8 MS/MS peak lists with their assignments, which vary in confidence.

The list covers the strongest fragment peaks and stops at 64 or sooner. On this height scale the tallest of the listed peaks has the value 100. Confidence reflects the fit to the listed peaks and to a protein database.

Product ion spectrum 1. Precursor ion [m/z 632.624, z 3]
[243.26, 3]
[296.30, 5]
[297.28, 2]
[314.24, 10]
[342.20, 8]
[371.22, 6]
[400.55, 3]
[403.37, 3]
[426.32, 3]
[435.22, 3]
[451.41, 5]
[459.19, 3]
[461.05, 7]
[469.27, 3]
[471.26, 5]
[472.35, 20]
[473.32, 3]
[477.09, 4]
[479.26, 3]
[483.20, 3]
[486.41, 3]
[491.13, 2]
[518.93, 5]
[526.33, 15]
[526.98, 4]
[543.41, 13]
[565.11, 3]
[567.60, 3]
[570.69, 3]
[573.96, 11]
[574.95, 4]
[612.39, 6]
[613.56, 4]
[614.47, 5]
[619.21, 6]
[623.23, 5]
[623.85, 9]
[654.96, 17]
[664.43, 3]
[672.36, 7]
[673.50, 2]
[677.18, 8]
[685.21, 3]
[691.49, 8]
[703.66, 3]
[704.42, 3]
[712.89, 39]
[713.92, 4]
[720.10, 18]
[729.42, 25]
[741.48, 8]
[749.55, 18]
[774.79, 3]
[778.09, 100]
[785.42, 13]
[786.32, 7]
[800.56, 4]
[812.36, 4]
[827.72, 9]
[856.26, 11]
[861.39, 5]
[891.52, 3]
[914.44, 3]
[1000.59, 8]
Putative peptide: GGAGVGGERS[Phospho]STAGEAPSLR, probability 0.35 or GGAGVGGERSS[Phospho]TAGEAPSLR, probability 0.30 or GGAGVGGERSST[Phospho]AGEAPSLR, probability 0.30
Labelled peaks (top candidate):
y15²⁺: 778.09
b16²⁺: 712.89
y7: 729.42
y4: 472.35
y14²⁺: 749.55
y5-NH3: 526.33
y5: 543.41
y17²⁺: 856.26
a5: 314.24
y16²⁺: 827.72
b9: 741.48
b5: 342.20
y6: 672.36
b19²⁺: 861.39
y8: 800.56
b19-H3PO4²⁺: 812.36
y4 13C: 473.32
b4: 243.26
y6 13C: 673.50

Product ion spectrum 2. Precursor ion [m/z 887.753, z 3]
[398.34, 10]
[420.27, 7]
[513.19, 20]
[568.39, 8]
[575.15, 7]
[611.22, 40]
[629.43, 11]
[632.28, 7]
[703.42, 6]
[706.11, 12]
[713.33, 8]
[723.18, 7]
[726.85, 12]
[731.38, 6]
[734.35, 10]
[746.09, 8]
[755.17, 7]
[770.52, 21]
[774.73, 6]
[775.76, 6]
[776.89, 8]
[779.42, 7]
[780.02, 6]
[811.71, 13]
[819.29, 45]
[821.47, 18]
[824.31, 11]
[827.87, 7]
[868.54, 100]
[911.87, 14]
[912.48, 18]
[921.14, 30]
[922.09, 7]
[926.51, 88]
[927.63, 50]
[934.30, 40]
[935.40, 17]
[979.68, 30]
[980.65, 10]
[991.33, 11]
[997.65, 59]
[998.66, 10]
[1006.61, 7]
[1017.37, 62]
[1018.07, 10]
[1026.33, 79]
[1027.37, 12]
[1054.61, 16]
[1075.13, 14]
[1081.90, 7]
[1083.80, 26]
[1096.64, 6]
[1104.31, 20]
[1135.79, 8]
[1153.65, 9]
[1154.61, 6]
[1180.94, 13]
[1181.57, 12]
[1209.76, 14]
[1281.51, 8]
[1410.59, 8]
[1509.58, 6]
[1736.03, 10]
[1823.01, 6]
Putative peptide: AAS[Phospho]DADPLLGLEM[Oxidation]GAGVASPLEQAGPK, probability 0.99
Labelled peaks:
b18²⁺: 868.54
y9: 926.51
y21²⁺: 1026.33
b21²⁺: 1017.37
y10: 997.65
y9 13C: 927.63
b18-H3PO4²⁺: 819.29
b6: 611.22
b9: 934.30
y19²⁺: 921.14
y22²⁺: 1083.80
y16-H2O²⁺: 770.52
b6-H3PO4: 513.19
b11: 1104.31
b8 or y8-H2O: 821.47
b9 13C: 935.40
b25²⁺: 1209.76
b24²⁺: 1180.94
b15-H3PO4²⁺ or y15-H2O²⁺: 706.11
y6: 629.43
b10: 991.33
b5-H3PO4: 398.34
b16-H3PO4²⁺: 734.35
y10 13C: 998.66
b18: 1736.03
y12: 1153.65
b15-H2O²⁺: 746.09
y14: 1281.51
b22²⁺: 1081.90
y14-H2O²⁺: 632.28
b15²⁺: 755.17
y8²⁺: 420.27
b11-H3PO4: 1006.61
b8-H3PO4: 723.18
y16²⁺: 779.42
y12 13C: 1154.61

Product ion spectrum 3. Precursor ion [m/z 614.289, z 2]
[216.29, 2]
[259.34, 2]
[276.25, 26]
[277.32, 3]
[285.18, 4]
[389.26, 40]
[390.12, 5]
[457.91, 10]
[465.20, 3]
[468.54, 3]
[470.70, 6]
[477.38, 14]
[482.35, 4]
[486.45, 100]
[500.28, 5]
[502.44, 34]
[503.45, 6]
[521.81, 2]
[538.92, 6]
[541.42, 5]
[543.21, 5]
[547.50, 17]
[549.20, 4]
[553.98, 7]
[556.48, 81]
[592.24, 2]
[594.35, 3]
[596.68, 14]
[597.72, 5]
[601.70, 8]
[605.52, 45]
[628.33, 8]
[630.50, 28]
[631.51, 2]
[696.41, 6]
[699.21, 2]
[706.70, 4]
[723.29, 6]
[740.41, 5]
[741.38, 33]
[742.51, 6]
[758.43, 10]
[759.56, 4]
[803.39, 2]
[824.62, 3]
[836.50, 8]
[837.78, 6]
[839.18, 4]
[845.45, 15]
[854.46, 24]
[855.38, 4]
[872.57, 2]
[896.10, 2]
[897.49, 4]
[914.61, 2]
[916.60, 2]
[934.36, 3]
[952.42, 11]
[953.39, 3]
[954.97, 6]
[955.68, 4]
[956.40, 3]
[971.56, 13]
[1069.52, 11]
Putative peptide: SAGS[Phospho]SQQLLTR, probability 0.95
Labelled peaks:
y9-H3PO4²⁺: 486.45
precursor-H2O²⁺: 605.52
y3: 389.26
y4: 502.44
b8-H3PO4: 741.38
y5: 630.50
y2: 276.25
b9-H3PO4: 854.46
y7: 845.45
y9-H3PO4: 971.56
y9: 1069.52
b9: 952.42
y8-H3PO4²⁺: 457.91
y6: 758.43
b7-H3PO4: 628.33
y4 13C: 503.45
b8-H3PO4 13C: 742.51
b6-H3PO4: 500.28
y6-H2O: 740.41
y3 13C: 390.12
b9-H3PO4 13C: 855.38
b4-H3PO4: 285.18
y6 13C: 759.56
b9 13C: 953.39
b9-H2O: 934.36
y5 13C: 631.51
y10-H3PO4²⁺: 521.81
y8-H3PO4: 914.61

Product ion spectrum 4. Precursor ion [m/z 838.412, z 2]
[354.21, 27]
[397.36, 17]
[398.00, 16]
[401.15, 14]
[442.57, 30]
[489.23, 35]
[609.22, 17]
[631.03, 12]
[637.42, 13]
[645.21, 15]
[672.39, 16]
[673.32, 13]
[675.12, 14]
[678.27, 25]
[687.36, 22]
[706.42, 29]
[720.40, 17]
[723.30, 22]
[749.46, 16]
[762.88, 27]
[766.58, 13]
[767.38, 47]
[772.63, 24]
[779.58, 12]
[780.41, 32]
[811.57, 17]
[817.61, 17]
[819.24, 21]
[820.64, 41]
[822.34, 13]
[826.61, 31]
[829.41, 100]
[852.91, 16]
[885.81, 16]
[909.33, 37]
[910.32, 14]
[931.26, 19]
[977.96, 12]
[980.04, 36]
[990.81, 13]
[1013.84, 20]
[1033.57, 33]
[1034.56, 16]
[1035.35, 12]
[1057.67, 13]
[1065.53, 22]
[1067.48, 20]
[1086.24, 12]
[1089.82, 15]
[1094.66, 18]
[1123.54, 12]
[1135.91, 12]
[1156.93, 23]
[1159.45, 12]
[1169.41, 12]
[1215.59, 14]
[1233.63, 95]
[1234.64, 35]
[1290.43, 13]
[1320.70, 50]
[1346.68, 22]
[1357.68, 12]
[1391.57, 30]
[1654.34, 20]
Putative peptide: AAAAASPQVTAQS[Phospho]PLGR, probability 0.98
Labelled peaks:
precursor-H2O²⁺: 829.41
y11: 1233.63
y12: 1320.70
b9 or y15²⁺: 767.38
y8: 909.33
y4: 442.57
y13: 1391.57
b15-H3PO4: 1346.68
b12: 1067.48
y8-H3PO4: 811.57
y6-NH3: 720.40
y5: 609.22
b9-H2O: 749.46
y8 13C: 910.32
y11-H2O: 1215.59

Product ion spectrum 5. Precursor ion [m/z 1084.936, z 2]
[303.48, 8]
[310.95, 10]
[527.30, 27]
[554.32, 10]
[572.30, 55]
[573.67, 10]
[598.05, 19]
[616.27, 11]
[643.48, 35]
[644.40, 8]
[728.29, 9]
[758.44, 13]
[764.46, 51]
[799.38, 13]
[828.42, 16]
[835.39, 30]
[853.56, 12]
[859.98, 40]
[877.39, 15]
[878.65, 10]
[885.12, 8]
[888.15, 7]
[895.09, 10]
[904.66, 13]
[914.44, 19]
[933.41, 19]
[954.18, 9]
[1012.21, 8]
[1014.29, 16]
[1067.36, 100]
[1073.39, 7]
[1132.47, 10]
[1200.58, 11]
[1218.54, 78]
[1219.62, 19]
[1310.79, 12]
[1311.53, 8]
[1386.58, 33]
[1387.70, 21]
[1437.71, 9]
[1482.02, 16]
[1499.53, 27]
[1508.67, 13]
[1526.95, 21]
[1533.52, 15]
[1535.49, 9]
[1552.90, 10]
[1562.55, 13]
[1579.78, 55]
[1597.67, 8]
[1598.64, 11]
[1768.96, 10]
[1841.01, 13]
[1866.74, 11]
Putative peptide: EDATGAAS[Phospho]PAPM[Oxidation]DTDAPGDGVK, probability 0.90
Labelled peaks:
y12: 1218.54
y6: 572.30
y7: 643.48
y14: 1386.58
b6-H2O: 527.30
b16-H3PO4: 1499.53
y14 13C: 1387.70
b10-H2O: 933.41
y12 13C: 1219.62
y17-H3PO4²⁺: 799.38
y8: 758.44
b19: 1866.74
y12-H2O: 1200.58
b7: 616.27
y6-H2O: 554.32
y19-H3PO4²⁺: 878.65
y15-H3PO4²⁺: 728.29
y7 13C: 644.40

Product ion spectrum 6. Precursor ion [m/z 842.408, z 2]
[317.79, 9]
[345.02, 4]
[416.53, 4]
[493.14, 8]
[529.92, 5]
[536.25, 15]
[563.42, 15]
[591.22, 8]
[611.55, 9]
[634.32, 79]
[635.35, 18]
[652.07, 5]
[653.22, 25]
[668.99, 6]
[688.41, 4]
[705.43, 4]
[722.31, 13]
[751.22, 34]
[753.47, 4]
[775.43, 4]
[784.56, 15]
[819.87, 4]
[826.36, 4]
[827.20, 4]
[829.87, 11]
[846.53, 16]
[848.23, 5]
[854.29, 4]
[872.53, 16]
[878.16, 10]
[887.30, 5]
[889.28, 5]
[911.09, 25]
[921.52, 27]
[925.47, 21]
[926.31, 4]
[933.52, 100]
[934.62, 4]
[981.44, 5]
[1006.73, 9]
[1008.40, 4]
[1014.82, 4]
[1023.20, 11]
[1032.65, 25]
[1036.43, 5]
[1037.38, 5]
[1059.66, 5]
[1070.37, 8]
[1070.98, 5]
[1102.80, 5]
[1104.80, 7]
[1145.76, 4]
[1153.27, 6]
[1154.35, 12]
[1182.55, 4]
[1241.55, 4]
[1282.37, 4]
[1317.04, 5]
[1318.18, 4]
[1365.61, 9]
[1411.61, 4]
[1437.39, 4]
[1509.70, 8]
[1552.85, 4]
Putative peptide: [Acetyl]-S[Phospho]QGGSIVSPSVFAGLR, probability 0.80 or [Acetyl]-SQGGS[Phospho]IVSPSVFAGLR, probability 0.20
Labelled peaks (top candidate):
y9: 933.52
b6-H2O: 634.32
b7: 751.22
b7-H3PO4: 653.22
y10: 1032.65
b6-H2O 13C: 635.35
y8: 846.53
y5: 563.42
b15: 1509.70
b15-H3PO4: 1411.61
b13-H3PO4: 1241.55
y9 13C: 934.62
y11: 1145.76

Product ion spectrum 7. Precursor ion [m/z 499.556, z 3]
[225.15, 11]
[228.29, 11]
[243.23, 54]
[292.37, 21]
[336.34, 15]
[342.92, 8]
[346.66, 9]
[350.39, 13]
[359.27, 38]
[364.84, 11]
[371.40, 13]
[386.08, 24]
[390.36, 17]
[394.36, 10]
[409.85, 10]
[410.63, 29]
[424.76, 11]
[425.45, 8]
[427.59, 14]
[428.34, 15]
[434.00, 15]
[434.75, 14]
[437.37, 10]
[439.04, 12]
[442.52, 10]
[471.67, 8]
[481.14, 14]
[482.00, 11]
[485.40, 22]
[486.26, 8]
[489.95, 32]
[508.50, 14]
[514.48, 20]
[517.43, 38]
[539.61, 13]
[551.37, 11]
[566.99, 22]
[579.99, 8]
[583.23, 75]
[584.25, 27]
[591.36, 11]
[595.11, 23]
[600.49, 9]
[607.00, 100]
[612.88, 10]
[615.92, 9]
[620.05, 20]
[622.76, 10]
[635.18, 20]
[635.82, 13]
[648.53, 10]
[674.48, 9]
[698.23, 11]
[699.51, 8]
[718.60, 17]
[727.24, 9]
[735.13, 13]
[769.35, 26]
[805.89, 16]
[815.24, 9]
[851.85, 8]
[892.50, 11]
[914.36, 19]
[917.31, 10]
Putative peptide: APPVVSS[Phospho]PVGS[Phospho]PSR, probability 0.90 or APPVVS[Phospho]SPVGS[Phospho]PSR, probability 0.05
Labelled peaks (top candidate):
y5: 583.23
y5-H3PO4²⁺: 243.23
y9²⁺: 517.43
y3: 359.27
y10²⁺: 566.99
b9: 914.36
y7²⁺: 390.36
y4-H3PO4: 428.34
b6: 551.37
b13-H3PO4²⁺: 612.88
b10-H3PO4²⁺: 437.37

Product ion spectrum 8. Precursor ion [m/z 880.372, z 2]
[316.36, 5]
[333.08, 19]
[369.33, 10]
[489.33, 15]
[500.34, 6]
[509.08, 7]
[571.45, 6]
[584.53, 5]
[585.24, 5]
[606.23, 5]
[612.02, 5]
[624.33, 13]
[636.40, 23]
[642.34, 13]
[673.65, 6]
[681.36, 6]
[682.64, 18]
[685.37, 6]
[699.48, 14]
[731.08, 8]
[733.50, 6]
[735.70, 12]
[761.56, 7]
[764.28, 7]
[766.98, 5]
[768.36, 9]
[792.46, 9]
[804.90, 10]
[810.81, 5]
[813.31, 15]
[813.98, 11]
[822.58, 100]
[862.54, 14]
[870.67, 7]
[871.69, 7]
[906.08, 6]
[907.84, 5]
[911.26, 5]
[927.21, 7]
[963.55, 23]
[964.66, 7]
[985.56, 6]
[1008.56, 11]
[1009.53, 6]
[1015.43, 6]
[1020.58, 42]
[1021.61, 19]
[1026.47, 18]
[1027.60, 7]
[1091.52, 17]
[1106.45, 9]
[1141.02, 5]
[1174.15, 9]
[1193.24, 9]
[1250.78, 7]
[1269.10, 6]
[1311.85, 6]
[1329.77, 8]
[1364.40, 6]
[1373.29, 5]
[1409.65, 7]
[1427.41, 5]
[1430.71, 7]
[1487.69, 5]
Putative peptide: GS[Phospho]GDGGGTAGGGGGVFGVTGR, probability 0.90 or GSGDGGGT[Phospho]AGGGGGVFGVTGR, probability 0.10
Labelled peaks (top candidate):
y12: 1020.58
y11: 963.55
y6: 636.40
y3: 333.08
y12 13C: 1021.61
b15-H3PO4: 1026.47
y17²⁺: 682.64
y13: 1091.52
y5: 489.33
b12-H3PO4: 813.31
b9-H3PO4: 642.34
y19²⁺: 768.36
b15-H2O: 1106.45
y8: 792.46
y18-H2O²⁺: 731.08
b18-H3PO4: 1329.77
b19-H3PO4: 1430.71
b15-H3PO4 13C: 1027.60
y11 13C: 964.66
b18-H2O: 1409.65
b8-H3PO4: 571.45
b12: 911.26
b20-H3PO4: 1487.69

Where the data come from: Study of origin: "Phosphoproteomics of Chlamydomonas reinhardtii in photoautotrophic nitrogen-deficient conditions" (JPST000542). For digestion, trypsin was used. The instrument was LTQ Orbitrap. Fragments were measured at unit resolution, so match them within 0.5 m/z.